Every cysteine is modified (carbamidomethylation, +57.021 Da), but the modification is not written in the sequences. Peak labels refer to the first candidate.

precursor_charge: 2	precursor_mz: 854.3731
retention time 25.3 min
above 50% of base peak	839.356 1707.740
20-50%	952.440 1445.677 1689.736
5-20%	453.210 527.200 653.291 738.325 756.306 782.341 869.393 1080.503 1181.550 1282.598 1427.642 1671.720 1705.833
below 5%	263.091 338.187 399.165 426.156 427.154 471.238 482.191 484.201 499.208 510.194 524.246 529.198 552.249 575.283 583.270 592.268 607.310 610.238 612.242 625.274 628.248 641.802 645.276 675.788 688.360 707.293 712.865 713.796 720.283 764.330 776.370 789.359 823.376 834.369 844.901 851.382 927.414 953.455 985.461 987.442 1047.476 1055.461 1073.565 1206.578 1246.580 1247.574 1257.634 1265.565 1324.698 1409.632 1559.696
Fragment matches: 263.09: b2, 338.19: y2, 426.16: b3, 453.21: y3, 499.21: a4, 524.25: y4, 527.20: b4, 610.24: b5-H2O, 628.25: b5, 641.80: y11^2, 653.29: y5, 756.31: b6, 764.33: y6-H2O, 782.34: y6, 839.36: y7, 851.38: b7-H2O, 869.39: b7, 952.44: y8, 1055.46: b9, 1080.50: y9, 1181.55: y10, 1265.57: y11-NH3, 1282.60: y11, 1427.64: y12-H2O, 1445.68: y12, 1559.70: y13-NH3, 1707.74: precursor
Assignment: MMYTTQLGEEADYR
Certainty: 99%
Mods: none
Chemical formula: C72H110N18O26S2
Bond coverage: 11 of 13
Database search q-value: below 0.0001
Order not fixed by the main ion series: Y13-R14

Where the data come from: The sample analysed here came from Phytophthora nicotianae. Sample conditions: material: zoospore flagella membrane fraction; time: zoospore stage; medium: V8 liquid medium, then 2% water agar for 7 days, zoospores released in water; extract: membrane-enriched (Mem-PER), SDS-PAGE gel band in-gel tryptic digest. The proteins had been digested by trypsin. Instrument | timsTOF Pro.